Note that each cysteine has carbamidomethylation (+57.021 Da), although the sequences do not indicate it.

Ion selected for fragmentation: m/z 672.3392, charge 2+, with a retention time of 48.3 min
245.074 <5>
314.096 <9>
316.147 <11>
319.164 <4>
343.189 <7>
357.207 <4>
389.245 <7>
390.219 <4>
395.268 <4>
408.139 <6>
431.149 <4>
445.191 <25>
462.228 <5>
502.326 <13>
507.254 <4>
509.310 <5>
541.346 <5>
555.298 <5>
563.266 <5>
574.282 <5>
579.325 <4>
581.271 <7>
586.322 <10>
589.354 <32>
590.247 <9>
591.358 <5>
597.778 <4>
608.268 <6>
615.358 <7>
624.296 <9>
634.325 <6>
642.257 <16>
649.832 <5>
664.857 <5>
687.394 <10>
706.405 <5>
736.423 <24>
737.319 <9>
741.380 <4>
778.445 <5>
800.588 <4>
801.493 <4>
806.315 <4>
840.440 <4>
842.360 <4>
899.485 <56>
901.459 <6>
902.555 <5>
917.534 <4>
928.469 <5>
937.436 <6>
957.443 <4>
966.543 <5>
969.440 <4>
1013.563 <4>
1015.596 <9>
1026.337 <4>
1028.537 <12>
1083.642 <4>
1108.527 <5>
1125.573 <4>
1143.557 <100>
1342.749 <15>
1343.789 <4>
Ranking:
* SIDEYFSILEK - almost certain
Theoretical neutral mass: 1342.6656 Da; Precursor mass error: -1.3 ppm; Explained intensity: 55%; Bond coverage: 7 of 10; Protein: Helix-turn-helix domain protein (Fjoh_3445, A5FEA4); Residues: 294-304; Species: Flavobacterium johnsoniae; Order taken from the database: S1-I2, L9-K11
What each peak is: b3 (316.147), y3 (389.245), int DEY (408.139), b4 (445.191), y4 (502.326), y9-H2O++ (563.266), y5 (589.354), b5-H2O (590.247), b5 (608.268), y6 (736.423), b6-H2O (737.319), b7 (842.360), y7 (899.485), b8-H2O (937.436), y8 (1028.537), y9 (1143.557)

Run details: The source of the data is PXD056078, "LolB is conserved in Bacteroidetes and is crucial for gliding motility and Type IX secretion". The sample was sourced from Flavobacterium johnsoniae. The protease used was trypsin. Instrument = timsTOF Pro.